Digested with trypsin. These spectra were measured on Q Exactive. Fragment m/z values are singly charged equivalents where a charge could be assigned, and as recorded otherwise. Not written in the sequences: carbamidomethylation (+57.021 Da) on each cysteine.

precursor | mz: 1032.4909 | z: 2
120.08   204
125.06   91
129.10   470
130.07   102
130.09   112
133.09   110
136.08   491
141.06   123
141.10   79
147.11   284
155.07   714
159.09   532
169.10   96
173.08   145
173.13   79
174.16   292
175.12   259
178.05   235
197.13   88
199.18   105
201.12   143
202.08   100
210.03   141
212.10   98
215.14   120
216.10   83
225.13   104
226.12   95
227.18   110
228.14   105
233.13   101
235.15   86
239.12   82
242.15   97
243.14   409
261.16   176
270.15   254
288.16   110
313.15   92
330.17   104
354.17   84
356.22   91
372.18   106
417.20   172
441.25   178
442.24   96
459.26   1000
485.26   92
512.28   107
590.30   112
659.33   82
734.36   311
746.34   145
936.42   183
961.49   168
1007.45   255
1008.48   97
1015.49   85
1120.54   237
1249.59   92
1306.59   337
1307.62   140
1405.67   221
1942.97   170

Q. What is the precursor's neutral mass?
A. Mass (neutral) 2062.967 Da, computed as (m/z − 1.00728) × 2.

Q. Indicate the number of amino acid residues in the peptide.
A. 20 amino acid residues.

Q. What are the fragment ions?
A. 459.26 (y4); 129.10 (y1-18); 1306.59 (y13); 734.36 (y7); 147.11 (y1); 1007.45 (y10); 270.15 (b3-18); 1120.54 (y11); 1405.67 (y14); 936.42 (y9); 441.25 (y4-18); 261.16 (y2); 417.20 (b4); 130.09 (y1-17); 590.30 (y5); 288.16 (b3); 512.28 (b5-18); 372.18 (internal ELE); 330.17 (internal SLE); 442.24 (y4-17); 485.26 (internal LELE); 313.15 (internal PTN); 1249.59 (y12); 356.22 (internal LEL); 354.17 (internal ELE-18); 659.33 (b6)

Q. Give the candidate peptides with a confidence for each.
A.
1. SSLELEVGEIASDGSMPTNK [0.99]

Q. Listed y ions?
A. y1, y2, y4, y5, y7, y9, y10, y11, y12, y13 and y14.